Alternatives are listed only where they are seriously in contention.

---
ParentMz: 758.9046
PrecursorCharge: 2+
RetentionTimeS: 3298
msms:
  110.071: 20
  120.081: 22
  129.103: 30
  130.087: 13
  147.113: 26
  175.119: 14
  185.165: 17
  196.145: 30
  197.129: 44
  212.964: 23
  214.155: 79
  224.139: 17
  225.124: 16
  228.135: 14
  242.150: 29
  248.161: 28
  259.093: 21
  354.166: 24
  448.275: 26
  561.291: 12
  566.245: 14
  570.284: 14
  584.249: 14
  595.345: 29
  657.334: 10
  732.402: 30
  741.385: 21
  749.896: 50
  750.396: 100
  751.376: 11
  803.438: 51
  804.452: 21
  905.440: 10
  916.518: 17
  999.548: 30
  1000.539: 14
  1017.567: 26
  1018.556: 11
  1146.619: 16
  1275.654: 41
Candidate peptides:
1. QIEETLAHFSLTK	99%
Precursor error: +0.9 ppm | Explained intensity: 75% | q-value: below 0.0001 | Observed mass: 1515.795 Da
Peak identities:
| m/z | ion |
|---|---|
| 110.071 | imm. H |
| 120.081 | imm. F |
| 129.103 | y1-H2O |
| 130.087 | y1-NH3 |
| 147.113 | y1 |
| 214.155 | a2 |
| 224.139 | b2-H2O |
| 225.124 | b2-NH3 |
| 242.150 | b2 |
| 248.161 | y2 |
| 259.093 | EE internal |
| 354.166 | b3-NH3 |
| 448.275 | y4 |
| 584.249 | b5-NH3 |
| 595.345 | y5 |
| 732.402 | y6 |
| 749.896 | prec-H2O 2+ |
| 750.396 | prec-NH3 2+ |
| 803.438 | y7 |
| 905.440 | b8-NH3 |
| 916.518 | y8 |
| 999.548 | y9-H2O |
| 1000.539 | y9-NH3 |
| 1017.567 | y9 |
| 1146.619 | y10 |
| 1275.654 | y11 |

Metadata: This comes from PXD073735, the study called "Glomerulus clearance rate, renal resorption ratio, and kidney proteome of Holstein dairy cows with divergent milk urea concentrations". Species: Bos taurus. The sample: strain: German Holstein; material: kidney cortex and medulla; medium: total mixed ration, 15% crude protein. Proteolytic enzyme: trypsin. Spectra from Q Exactive HF.